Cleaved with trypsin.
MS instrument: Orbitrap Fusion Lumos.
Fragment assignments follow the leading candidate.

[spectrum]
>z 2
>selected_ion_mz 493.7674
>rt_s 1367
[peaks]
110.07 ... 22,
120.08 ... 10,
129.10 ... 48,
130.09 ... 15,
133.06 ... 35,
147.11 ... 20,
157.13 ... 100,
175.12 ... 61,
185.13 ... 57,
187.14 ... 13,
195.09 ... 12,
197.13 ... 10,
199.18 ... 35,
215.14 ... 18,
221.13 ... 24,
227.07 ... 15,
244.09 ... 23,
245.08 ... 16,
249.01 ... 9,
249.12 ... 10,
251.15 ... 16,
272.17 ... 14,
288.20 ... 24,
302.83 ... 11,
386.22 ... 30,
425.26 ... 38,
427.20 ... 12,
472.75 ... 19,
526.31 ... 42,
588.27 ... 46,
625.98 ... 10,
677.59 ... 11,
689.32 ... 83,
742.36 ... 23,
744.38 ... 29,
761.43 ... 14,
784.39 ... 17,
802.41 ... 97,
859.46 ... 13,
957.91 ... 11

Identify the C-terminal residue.
R, that is, arginine.

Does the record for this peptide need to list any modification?
None.

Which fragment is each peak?
y1 (175.12), y2 (272.17), y3 (386.22), y5 (588.27), y6 (689.32), y7 (802.41), b2 (185.13), y7-H2O (784.39), a2 (157.13), int. LT-CO (187.14), int. LT-H2O (197.13), int. LT (215.14)

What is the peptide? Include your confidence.
1) AILTSDNPR, confident

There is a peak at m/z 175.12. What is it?
m/z 175.12 is y1: the last residue (R), charge 1+.

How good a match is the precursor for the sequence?
Referenced to the computed m/z of 493.7669, the error is +1.0 ppm.

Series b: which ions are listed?
b2.